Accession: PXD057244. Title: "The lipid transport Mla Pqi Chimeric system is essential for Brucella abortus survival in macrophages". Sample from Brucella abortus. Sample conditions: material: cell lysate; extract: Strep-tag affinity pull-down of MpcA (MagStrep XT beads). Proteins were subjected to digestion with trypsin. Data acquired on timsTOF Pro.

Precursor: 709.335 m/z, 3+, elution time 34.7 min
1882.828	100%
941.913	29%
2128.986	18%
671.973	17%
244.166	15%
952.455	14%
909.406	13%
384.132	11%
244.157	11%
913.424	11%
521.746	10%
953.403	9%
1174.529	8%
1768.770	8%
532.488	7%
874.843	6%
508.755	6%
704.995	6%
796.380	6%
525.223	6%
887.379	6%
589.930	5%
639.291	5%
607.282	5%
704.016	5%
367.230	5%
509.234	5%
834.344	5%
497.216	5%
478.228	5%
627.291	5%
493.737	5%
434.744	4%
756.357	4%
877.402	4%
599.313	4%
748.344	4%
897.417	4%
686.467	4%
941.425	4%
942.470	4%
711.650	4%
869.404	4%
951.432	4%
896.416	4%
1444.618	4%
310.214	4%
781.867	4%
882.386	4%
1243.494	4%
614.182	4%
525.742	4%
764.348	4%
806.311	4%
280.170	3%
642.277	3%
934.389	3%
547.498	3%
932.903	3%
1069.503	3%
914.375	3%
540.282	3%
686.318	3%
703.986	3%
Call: IPVGDGTN[Deamidated]GTFNPDLHMDPK
Match confidence: 0.70
Alternatives: -
Peaks accounted for:
244.17	y2
627.29	y5
952.46	y8
607.28	y10(2+)
686.32	y12(2+)
639.29	y18(3+)
310.21	b3
367.23	b4
913.42	b10
1174.53	b12
1882.83	b18
941.91	b18(2+)
896.42	b10-17
932.90	b18-18(2+)
384.13	int. HMD
497.22	int. DLHM
897.42	b10-17+i